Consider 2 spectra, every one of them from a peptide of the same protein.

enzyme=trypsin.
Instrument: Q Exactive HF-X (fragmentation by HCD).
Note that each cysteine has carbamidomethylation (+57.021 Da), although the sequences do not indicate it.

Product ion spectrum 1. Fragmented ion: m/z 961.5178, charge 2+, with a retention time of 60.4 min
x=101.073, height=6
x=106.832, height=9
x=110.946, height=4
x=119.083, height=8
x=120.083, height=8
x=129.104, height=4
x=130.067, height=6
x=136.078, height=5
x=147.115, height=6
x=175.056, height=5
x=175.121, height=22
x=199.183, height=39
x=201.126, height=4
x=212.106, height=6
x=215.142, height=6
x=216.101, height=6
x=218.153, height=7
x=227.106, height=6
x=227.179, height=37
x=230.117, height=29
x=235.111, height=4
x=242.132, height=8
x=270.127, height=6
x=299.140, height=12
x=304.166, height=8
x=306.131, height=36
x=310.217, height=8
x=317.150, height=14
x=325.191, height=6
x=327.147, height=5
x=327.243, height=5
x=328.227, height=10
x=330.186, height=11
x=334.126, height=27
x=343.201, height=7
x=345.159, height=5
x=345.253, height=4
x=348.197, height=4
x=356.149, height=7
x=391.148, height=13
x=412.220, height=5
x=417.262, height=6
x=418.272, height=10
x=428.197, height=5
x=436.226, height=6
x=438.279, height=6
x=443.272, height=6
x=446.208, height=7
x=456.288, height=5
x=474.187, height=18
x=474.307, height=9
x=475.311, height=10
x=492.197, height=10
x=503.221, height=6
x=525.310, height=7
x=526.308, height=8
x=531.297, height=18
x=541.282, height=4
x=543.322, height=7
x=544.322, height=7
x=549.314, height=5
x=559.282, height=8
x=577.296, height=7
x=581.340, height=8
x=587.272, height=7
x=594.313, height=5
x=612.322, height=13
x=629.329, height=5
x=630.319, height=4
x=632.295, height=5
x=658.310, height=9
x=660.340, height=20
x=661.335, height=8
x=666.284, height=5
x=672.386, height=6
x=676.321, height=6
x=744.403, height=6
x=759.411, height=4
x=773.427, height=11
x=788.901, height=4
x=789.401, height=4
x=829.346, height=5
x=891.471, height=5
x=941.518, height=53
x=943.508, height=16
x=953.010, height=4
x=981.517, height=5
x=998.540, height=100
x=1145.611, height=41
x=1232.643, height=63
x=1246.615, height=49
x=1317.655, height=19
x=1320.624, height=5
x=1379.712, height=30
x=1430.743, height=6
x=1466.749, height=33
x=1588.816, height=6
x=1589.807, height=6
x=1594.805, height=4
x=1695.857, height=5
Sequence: LLTQSFSFGPALENLER - very strong, 99%
Identified fragments:
175.12 y1
304.17 y2
531.30 y4
660.34 y5
773.43 y6
941.52 y8
998.54 y9
1145.61 y10
1232.64 y11
1379.71 y12
1466.75 y13
1594.81 y14
1695.86 y15
227.18 b2
328.23 b3
456.29 b4
543.32 b5
981.52 b9
788.90 y14-H2O^2
789.40 y14-NH3^2
310.22 b3-H2O
438.28 b4-H2O
525.31 b5-H2O
672.39 b6-H2O
759.41 b7-H2O
199.18 a2
953.01 p-NH3^2
212.11 internal TQ-H2O
215.14 internal LT
216.10 internal QS
230.12 internal TQ
235.11 internal SF
299.14 internal TQS-H2O
317.15 internal TQS
325.19 internal LTQ-H2O
343.20 internal LTQ
101.07 Imm-Q
120.08 Imm-F
Another precursor seems to contribute: M(ox)WGTLAPEEFYYSIAK (2+, m/z 961.47): y1 147.12, y2 218.15, b2 334.13, b3 391.15, y4 418.27, b4 492.20, y5 581.34, b6 676.32, y6 744.40, y7 891.47, y10 1246.62, y11 1317.66, y12 1430.74, y14 1588.82

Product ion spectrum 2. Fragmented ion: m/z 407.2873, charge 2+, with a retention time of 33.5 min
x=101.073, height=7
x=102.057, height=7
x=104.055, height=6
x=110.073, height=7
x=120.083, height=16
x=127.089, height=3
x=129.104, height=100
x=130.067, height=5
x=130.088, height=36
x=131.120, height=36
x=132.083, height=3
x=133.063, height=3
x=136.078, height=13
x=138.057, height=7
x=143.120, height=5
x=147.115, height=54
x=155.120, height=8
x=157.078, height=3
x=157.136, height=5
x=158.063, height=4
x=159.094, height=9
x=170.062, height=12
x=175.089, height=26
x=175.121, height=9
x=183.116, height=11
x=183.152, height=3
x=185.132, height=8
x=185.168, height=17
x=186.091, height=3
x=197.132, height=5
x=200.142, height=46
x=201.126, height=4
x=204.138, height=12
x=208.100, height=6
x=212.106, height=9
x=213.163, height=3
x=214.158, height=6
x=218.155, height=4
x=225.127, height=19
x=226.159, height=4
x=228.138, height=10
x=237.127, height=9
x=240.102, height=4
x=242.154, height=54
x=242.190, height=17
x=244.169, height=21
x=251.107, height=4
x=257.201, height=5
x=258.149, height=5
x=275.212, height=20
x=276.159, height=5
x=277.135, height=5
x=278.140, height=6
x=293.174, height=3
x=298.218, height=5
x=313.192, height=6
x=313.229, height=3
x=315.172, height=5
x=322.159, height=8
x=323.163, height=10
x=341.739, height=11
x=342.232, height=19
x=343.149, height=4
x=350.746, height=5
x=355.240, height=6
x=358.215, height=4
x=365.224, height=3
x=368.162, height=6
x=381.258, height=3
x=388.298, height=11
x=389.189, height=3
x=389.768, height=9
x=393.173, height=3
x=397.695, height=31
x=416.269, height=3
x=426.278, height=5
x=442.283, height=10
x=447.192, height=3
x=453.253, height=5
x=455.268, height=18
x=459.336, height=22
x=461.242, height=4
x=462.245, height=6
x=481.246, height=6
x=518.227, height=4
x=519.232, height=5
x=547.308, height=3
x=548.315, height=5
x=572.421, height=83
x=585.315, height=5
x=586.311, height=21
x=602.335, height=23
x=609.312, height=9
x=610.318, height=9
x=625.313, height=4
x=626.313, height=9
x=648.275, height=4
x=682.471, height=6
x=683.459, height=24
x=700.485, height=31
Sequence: IQLALKK - very strong, 99%
Identified fragments:
147.12 y1
275.21 y2
388.30 y3
459.34 y4
572.42 y5
700.49 y6
350.75 y6^2
242.15 b2
355.24 b3
426.28 b4
129.10 y1-H2O
130.09 y1-NH3
257.20 y2-H2O
683.46 y6-NH3
342.23 y6-NH3^2
225.13 b2-NH3
214.16 a2
298.22 internal LAL
313.19 internal QLA
313.23 internal ALK
101.07 Imm-Q

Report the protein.
Septation ring formation regulator EzrA (ezrA, A0AAW8RAJ8, Carnobacterium divergens).

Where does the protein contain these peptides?
IQLALKK (125-131), LLTQSFSFGPALENLER (157-173).

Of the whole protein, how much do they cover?
4% coverage, from 24 of 571 residues.